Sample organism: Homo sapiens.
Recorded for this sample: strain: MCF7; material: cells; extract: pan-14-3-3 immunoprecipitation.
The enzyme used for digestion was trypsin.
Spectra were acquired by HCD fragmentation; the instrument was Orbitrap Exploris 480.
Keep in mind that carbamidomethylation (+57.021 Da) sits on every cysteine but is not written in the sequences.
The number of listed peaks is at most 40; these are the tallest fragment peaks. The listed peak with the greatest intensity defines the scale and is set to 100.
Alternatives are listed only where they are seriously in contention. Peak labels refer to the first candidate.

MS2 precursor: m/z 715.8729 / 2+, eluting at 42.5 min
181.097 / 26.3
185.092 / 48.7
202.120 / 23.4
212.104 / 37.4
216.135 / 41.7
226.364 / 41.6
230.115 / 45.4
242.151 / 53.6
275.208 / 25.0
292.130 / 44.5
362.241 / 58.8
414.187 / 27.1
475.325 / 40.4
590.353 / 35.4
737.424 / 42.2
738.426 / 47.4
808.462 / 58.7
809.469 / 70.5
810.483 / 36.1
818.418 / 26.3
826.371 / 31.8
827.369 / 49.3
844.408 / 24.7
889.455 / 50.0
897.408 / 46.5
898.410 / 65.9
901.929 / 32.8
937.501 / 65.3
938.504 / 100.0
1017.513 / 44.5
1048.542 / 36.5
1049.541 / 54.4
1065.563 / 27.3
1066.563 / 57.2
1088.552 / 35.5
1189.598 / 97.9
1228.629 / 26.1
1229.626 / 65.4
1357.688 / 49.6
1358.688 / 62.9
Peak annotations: y6 at 818.418, y7 at 889.455, y8 at 1017.513, y9 at 1088.552, y10 at 1189.598, b2 at 242.151
Candidate: LQTAQAQLSEWR
Confidence: strong
Modified residues: none; Formula: C62H99N19O20; Monoisotopic mass: 1429.7314 Da; Error: -0.1 ppm; Source protein: Myosin-14 (MYH14, Q7Z406); Measured neutral mass: 1429.731 Da; Peptide ends: one end was not made by the enzyme